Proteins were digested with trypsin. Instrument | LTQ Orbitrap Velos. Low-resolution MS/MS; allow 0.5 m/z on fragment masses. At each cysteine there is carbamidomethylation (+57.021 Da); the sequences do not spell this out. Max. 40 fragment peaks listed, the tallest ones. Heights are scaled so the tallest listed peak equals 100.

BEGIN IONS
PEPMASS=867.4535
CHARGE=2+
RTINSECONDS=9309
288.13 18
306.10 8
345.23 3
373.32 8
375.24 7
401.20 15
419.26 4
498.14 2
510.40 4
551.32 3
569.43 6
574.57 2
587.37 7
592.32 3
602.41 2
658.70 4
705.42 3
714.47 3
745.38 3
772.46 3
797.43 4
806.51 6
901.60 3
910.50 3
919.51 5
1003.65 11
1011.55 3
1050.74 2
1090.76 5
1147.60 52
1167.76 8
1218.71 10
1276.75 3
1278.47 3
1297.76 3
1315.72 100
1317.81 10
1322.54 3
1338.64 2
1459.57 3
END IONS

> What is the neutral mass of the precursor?
Taking the proton mass 1.00728 off the m/z and then multiplying by 2 gives 1732.892 Da.

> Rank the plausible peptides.
GFTLPAPMLTNTDVTR - very high, 99%

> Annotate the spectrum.
288.13 b3-H2O, 306.10 b3, 375.24 y3, 401.20 b4-H2O, 419.26 b4, 569.43 b6-H2O, 574.57 y10 2+, 587.37 b6, 705.42 y6, 797.43 b8-H2O, 806.51 y7, 901.60 y8-H2O, 910.50 b9-H2O, 919.51 y8, 1011.55 b10-H2O, 1147.60 y10, 1218.71 y11, 1297.76 y12-H2O, 1315.72 y12

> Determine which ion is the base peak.
That's y12 at m/z 1315.72, in other words the last 12 residues (PAPMLTNTDVTR), charge 1+.

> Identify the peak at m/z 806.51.
m/z 806.51, ion y7, the last 7 residues (TNTDVTR), charge 1+.

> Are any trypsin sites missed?
Zero.

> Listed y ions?
y3, y6, y7, y8, y10, y11 and y12.